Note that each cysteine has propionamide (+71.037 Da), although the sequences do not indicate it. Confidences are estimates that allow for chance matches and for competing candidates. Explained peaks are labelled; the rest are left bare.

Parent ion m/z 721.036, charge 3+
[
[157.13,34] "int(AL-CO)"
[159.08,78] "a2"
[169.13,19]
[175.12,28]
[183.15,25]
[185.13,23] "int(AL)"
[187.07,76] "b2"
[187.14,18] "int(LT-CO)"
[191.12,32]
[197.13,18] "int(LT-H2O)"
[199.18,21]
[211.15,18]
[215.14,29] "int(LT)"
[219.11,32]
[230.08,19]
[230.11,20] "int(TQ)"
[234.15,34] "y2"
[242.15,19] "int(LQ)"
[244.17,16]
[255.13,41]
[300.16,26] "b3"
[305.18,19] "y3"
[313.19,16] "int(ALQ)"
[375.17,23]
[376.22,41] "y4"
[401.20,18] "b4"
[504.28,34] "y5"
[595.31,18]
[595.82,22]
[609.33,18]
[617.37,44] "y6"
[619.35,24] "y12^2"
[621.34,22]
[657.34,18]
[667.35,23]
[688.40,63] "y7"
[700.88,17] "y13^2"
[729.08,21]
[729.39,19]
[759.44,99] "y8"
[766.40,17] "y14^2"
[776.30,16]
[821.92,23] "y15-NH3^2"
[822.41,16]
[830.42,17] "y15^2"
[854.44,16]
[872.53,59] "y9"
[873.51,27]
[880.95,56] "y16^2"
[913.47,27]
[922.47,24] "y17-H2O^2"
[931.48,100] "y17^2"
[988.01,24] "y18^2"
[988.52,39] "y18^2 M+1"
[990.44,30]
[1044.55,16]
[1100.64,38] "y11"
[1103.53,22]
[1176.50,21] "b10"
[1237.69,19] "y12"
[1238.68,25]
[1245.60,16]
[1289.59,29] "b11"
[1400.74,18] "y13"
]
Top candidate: N[+0.9840]ALTTQMYHDIIAALQAASK
Match confidence: 95%
Monoisotopic mass: 2160.0885 Da; Intensity explained: 66%; Cleavages seen: 17 of 19; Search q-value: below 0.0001; Protein: Enoyl-CoA delta isomerase 2 (ECI2, A0AAA9TZC7); Neutral mass: 2160.086 Da; Residues the ladder does not order: N1-A2, S19-K20

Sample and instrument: This sample is of Bos taurus origin. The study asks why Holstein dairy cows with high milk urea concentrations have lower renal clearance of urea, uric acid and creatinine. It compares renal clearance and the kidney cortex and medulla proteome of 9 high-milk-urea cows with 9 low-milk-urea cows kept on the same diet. Protease for the digest: trypsin. Instrument for these spectra: Q Exactive HF.